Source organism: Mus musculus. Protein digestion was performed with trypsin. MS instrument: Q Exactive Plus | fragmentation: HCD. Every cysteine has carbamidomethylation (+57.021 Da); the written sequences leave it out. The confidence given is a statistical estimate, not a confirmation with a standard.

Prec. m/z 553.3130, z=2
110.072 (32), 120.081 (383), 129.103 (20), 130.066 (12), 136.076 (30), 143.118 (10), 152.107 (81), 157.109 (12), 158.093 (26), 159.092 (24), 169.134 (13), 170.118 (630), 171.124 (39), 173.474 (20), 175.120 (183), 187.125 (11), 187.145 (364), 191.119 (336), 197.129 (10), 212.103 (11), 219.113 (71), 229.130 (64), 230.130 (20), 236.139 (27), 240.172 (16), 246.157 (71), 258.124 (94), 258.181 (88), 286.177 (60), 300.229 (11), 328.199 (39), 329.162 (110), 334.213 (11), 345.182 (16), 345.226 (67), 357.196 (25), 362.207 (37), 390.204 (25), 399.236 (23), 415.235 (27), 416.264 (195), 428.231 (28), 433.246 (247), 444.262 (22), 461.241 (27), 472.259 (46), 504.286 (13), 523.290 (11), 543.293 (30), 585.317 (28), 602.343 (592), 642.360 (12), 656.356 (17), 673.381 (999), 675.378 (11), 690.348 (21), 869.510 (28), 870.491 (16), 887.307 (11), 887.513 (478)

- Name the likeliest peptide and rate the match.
  AFK(hib)AWAVAR
Confidence: probable, 90%

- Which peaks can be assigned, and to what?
  y1+ = 175.120, y2+ = 246.157, y3+ = 345.226, y4+ = 416.264, y5+ = 602.343, y6+ = 673.381, y7+ = 887.513, y7++ = 444.262, b2+ = 219.113, b3+ = 433.246, b4+ = 504.286, y1-H2O+ = 157.109, y1-NH3+ = 158.093, y2-NH3+ = 229.130, y3-NH3+ = 328.199, y4-NH3+ = 399.236, y5-NH3+ = 585.317, y6-NH3+ = 656.356, y7-NH3+ = 870.491, b3-H2O+ = 415.235, a2+ = 191.119, int AW-CO = 230.130, int AW = 258.124, int K(hib)A-CO = 258.181, int K(hib)A = 286.177, int AWA = 329.162, int FK(hib)-CO = 334.213, int WAV = 357.196, int FK(hib) = 362.207, int AWAV = 428.231, int K(hib)AW = 472.259, int K(hib)AWA = 543.293, immonium F = 120.081, immonium W = 159.092